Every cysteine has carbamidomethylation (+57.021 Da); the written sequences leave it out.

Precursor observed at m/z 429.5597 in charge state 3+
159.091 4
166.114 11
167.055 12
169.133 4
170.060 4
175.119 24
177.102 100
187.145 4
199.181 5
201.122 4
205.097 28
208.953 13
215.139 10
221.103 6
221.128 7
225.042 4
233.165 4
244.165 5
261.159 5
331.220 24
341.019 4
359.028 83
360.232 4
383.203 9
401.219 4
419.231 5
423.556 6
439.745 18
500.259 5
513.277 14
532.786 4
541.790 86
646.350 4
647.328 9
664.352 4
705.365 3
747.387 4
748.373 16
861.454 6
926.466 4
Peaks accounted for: y1 175.119, y2 331.220, y2²⁺ 166.114, y5 664.352, y6²⁺ 383.203, y7²⁺ 439.745, y8²⁺ 513.277, y9²⁺ 541.790, b2 205.097, y4-NH3 500.259, y5-NH3 647.328, y6-H2O 747.387, y6-NH3 748.373, y7-NH3 861.454, y9-H2O²⁺ 532.786, a2 177.102, precursor-H2O³⁺ 423.556, int(LT-CO) 187.145, int(LT) 215.139, int(FL-CO) 233.165, int(FL) 261.159, int(GFLT) 419.231
Shortlist:
* GFGFLTFADRR - 99%
Formula: C60H87N17O15
Calculated mass: 1285.6568 Da
Intensity explained: 70%
Backbone bonds with an ion: 7 of 10
Observed mass: 1285.657 Da
Order taken from the database: G1-F2, F7-D9

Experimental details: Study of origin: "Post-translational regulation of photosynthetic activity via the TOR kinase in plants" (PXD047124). The material is from Nicotiana benthamiana. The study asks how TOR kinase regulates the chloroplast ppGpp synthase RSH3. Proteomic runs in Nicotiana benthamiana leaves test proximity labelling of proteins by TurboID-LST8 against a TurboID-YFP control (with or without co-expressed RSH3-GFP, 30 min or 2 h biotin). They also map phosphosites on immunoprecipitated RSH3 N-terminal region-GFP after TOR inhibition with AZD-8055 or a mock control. The protein sample was treated with trypsin for digestion. Precursors were fragmented using HCD; instrument: Q Exactive.